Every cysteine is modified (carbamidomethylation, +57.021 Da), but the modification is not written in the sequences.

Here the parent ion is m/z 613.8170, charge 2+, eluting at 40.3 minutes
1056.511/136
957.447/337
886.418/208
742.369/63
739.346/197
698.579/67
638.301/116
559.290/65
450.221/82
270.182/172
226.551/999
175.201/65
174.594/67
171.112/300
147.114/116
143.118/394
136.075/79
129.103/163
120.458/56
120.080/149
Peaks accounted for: immonium F = 120.080, y1-18 = 129.103, a2 = 143.118, y1 = 147.114, b2 = 171.112, b3 = 270.182, y4 = 450.221, y6 = 638.301, y7 = 739.346, y8 = 886.418, y9 = 957.447, y10 = 1056.511
Rank 1: GIVAFTSTSTDK
Probability correct: 0.99
Modifications: none
Monoisotopic mass: 1225.6190 Da
Intensity explained: 62%
Cleavages seen: 7 of 11
Precursor neutral mass: 1225.619 Da
Order not fixed by the main ion series: G1-I2, S7-T8, S9-D11

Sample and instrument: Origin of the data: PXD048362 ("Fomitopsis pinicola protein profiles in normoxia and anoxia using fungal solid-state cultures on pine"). The analysed material came from Fomitopsis pinicola. Proteolysis: trypsin. Spectrometer: Orbitrap Exploris 480.